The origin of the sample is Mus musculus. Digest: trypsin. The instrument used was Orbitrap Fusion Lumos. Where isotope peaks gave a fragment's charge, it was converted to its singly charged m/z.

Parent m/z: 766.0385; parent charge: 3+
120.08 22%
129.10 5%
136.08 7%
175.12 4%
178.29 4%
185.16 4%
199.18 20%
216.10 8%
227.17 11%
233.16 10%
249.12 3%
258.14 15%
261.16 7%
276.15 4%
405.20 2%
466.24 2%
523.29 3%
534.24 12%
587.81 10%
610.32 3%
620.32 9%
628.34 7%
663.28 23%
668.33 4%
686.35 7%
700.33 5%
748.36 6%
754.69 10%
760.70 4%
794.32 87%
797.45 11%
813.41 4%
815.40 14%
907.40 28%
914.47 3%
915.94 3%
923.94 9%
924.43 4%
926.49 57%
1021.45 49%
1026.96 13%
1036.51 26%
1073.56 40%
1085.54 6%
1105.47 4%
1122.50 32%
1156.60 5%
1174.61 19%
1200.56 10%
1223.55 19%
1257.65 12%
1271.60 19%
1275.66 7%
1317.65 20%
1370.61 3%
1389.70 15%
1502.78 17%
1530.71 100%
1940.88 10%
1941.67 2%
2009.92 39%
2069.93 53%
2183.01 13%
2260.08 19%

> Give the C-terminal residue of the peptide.
It is lysine (K).

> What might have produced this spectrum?
- LLEDRVAEFTTNLMEEEEK - secure

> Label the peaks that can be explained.
y6 794.32, b8 926.49, y17 2069.93, y8 1021.45, b9 1073.56, y9 1122.50, y7 907.40, y5 663.28, Imm-F 120.08, a2 199.18, b10 1174.61, y10 1223.55, b13 1502.78, y2-H2O 258.14, b12 1389.70, y18 2183.01, y17-NH3++ 1026.96, y4 534.24, b11-H2O 1257.65, b2 227.17, b7 797.45, b10++ 587.81, y16 1940.88, int. TN 216.10, b12-H2O++ 686.35, b11 1275.66, b10-H2O 1156.60, y1-H2O 129.10, y9-NH3 1105.47, y2 276.15, y11 1370.61, int. FT 249.12, b5-NH3 610.32, y3 405.20

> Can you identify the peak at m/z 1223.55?
m/z 1223.55 is due to y10, that is, the last 10 residues (TTNLMEEEEK), charge 1+.

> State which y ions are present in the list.
y2, y3, y4, y5, y6, y7, y8, y9, y10, y11, y16, y17 and y18.

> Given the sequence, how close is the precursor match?
m/z (calc) = 766.0386; error = -0.2 ppm.